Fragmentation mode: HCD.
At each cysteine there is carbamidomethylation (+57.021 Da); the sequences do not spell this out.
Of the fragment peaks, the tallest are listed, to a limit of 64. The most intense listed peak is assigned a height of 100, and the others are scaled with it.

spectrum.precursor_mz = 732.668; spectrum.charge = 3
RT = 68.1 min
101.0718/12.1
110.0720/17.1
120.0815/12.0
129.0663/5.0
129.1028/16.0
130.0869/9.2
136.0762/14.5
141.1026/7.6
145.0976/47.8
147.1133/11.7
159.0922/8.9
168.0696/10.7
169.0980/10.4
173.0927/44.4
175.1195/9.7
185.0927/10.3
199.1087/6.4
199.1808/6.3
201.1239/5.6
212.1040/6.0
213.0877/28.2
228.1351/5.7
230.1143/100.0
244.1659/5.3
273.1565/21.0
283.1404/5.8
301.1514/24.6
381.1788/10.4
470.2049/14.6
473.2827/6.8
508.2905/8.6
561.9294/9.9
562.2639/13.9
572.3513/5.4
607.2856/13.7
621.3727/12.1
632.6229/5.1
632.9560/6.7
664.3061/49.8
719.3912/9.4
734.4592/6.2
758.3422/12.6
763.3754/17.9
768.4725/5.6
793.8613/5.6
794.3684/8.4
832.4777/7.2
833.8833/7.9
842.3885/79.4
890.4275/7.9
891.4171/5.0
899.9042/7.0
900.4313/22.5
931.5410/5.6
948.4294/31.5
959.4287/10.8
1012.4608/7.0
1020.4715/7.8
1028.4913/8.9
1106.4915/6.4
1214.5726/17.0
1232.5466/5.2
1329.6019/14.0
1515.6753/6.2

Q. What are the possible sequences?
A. TAGAPDPAWDWQHVGPGYRD
Match confidence: 99%

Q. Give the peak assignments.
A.
y5	607.2856
y6	664.3061
y7	763.3754
y8	900.4313
y9	1028.4913
y10	1214.5726
y11	1329.6019
y12	1515.6753
y12^2+	758.3422
y13^2+	793.8613
y14^2+	842.3885
y15^2+	899.9042
y16^2+	948.4294
y18^2+	1012.4608
b2	173.0927
b3	230.1143
b4	301.1514
y14-NH3^2+	833.8833
b3-H2O	212.1040
b4-H2O	283.1404
a2	145.0976
a4	273.1565
internal AG	129.0663
internal AP-CO	141.1026
internal AP	169.0980
internal PD-CO	185.0927
internal PD	213.0877
internal APDP	381.1788
internal DPAW	470.2049
imm Q	101.0718
imm H	110.0720
imm Y	136.0762
imm W	159.0922
y13^2+ 13C	794.3684

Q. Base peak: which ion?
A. Identity of m/z 230.1143: b3 - the first 3 residues (TAG), charge 1+.

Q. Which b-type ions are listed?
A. b2, b3 and b4.